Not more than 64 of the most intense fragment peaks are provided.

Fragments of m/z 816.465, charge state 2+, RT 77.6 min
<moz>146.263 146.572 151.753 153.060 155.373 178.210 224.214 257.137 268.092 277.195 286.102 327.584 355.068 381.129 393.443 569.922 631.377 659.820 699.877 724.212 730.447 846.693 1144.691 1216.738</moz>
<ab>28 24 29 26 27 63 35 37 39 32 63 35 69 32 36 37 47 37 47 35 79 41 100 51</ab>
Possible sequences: {"DTSLASTILVTELLR": "60%"}
Measured neutral mass: 1630.915 Da
Matched peaks: 1144.69 = y10, 730.45 = y6, 286.10 = b3-H2O, 631.38 = y5

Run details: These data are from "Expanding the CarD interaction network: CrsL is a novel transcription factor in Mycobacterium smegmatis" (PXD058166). Sample organism: Mycolicibacterium smegmatis. Sample details: material: cells; genotype: wild type (untagged); time: stationary phase (24 h); medium: Middlebrook 7H9 with 0.2% glycerol and 0.05% Tween 80; extract: anti-FLAG immunoprecipitation eluate. Protein digestion was performed with trypsin. Measured on Orbitrap Fusion Lumos (HCD).